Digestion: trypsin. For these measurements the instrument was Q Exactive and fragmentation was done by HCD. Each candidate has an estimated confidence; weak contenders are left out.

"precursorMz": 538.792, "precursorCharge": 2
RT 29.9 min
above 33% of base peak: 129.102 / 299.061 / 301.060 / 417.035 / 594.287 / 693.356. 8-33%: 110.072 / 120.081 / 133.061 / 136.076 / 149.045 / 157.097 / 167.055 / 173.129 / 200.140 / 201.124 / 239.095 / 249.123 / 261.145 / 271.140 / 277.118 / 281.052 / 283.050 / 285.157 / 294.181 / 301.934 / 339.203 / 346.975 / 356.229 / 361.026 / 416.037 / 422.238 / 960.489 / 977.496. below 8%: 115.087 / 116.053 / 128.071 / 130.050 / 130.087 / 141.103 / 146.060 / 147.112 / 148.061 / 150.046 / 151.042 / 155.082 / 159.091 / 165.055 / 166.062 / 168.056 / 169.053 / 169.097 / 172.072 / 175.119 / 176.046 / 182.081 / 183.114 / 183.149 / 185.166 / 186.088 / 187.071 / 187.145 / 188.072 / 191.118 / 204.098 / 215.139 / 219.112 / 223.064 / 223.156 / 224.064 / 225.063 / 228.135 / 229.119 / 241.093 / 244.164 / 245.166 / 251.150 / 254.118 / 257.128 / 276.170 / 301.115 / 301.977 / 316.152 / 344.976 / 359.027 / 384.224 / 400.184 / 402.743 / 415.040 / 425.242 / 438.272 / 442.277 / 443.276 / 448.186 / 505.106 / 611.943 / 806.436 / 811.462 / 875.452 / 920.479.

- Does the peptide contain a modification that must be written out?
  Yes. The peptide carries the following: deamidation on N7.

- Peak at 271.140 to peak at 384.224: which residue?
  A gap of 113.084 fits leucine or isoleucine (L/I), residue mass 113.084.

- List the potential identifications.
    VGNLVGN(deam)GAFK (confident, 98%)

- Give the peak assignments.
  120.081 Imm-F; 129.102 a2; 130.087 y1-NH3; 147.112 y1; 157.097 b2; 271.140 b3; 276.170 y2-H2O; 285.157 internal GNL; 294.181 y2; 301.115 internal GN(deam)GA; 356.229 a4; 384.224 b4; 422.238 y4; 594.287 y6; 693.356 y7; 806.436 y8; 920.479 y9; 977.496 y10

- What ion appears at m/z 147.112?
  m/z 147.112 is identified as y1, representing the last residue (K), charge 1+.

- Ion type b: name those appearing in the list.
  b2, b3 and b4.